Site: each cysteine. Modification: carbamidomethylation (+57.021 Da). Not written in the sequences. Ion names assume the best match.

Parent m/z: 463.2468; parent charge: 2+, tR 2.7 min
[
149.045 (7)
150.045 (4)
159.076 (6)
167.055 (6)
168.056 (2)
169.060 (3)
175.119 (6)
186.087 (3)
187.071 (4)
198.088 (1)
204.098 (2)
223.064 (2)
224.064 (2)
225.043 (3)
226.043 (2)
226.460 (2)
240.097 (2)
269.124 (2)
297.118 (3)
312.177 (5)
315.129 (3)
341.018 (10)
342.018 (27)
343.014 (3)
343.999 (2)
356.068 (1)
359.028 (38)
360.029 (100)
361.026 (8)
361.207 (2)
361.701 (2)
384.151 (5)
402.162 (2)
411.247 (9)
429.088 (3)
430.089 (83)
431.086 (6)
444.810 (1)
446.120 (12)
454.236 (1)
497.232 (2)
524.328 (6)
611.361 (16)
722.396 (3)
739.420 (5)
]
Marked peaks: 175.119 y1 | 411.247 y3 | 524.328 y4 | 611.361 y5 | 739.420 y6 | 187.071 b2 | 315.129 b3 | 402.162 b4 | 722.396 y6-NH3 | 361.207 y6-H2O++ | 361.701 y6-NH3++ | 169.060 b2-H2O | 297.118 b3-H2O | 384.151 b4-H2O | 497.232 b5-H2O | 159.076 a2 | 454.236 prec-H2O++
Proposed sequence: DAQSLHVR
Confidence in the match: almost certain
Mods: none; Error: +1.4 ppm; Share of listed intensity explained: 18%; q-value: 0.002; Neutral mass: 924.479 Da; Cleavage: one end was not made by the enzyme; Residues the ladder does not order: D1-A2, H6-V7

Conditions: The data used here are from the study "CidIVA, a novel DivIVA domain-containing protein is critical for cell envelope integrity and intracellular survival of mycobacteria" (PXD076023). Sample details: organism: Mycobacterium smegmatis; material: cell lysate immunoprecipitate; treatment: anti-FLAG pull-down; time: 12 h growth. Digestion of the proteins employed trypsin. Fragment spectra were generated by HCD and measured on orbitrap.